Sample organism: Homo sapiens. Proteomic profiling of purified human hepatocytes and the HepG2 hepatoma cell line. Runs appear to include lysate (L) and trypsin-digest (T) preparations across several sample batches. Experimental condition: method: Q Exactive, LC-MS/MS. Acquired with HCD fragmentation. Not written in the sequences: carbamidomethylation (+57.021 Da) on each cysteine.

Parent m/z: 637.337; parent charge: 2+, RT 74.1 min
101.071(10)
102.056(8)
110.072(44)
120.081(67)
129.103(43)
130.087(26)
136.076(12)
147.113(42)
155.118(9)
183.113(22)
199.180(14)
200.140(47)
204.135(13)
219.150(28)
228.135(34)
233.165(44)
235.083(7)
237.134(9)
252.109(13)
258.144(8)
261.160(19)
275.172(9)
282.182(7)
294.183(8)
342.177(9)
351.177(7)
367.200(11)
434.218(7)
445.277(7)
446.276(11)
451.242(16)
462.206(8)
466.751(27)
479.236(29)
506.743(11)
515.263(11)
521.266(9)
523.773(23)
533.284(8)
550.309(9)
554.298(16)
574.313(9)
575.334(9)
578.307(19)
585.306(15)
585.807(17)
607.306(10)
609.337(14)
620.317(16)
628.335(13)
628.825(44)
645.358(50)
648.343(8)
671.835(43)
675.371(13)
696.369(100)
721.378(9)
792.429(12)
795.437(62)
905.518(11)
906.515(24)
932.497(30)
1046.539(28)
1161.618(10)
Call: NLNHVSYGRLT (almost certain, 99%)
Modified residues: none
Order not shown by the fragments: N1-L2, G8-R9, L10-T11
Matched peaks: {"446.276": "y4", "609.337": "y5", "696.369": "y6", "795.437": "y7", "932.497": "y8", "466.751": "y8^2", "1046.539": "y9", "523.773": "y9^2", "228.135": "b2", "342.177": "b3", "479.236": "b4", "578.307": "b5", "521.266": "b9^2", "102.056": "y1-H2O", "515.263": "y9-NH3^2", "462.206": "b4-NH3", "200.140": "a2", "451.242": "a4", "550.309": "a5", "628.335": "precursor-H2O^2", "628.825": "precursor-NH3^2", "237.134": "int. HV", "252.109": "int. NH", "351.177": "int. NHV", "110.072": "immonium H", "136.076": "immonium Y"}